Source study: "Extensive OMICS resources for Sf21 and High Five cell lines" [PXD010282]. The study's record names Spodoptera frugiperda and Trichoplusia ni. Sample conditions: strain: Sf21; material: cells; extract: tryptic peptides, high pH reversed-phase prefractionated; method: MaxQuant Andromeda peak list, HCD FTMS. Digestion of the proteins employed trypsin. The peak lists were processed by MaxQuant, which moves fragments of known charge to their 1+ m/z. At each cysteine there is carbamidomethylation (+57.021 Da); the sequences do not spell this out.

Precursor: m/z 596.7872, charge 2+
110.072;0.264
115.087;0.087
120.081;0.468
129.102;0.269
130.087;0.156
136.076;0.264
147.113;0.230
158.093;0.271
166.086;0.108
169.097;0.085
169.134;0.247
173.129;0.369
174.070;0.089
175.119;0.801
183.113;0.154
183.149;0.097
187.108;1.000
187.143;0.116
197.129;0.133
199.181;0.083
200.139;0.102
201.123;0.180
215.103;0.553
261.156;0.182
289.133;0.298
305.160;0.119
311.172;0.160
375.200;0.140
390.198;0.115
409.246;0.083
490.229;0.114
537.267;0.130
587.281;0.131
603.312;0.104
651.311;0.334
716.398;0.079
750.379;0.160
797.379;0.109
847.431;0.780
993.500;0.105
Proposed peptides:
1) DVMPVNFEGGK, 99%
Modifications: none
Calculated mass: 1191.5594 Da
Share of listed intensity explained: 56%
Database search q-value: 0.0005
Observed mass: 1191.560 Da
Order taken from the database: D1-V2
Peak identities:
120.08 F immonium
129.10 y1-H2O
130.09 y1-NH3
147.11 y1
169.13 PV-CO internal
187.11 a2
197.13 PV internal
215.10 b2
261.16 y3
311.17 PVN internal
390.20 y4
490.23 VNFE internal
537.27 y5
587.28 PVNFE internal
651.31 y6
750.38 y7
847.43 y8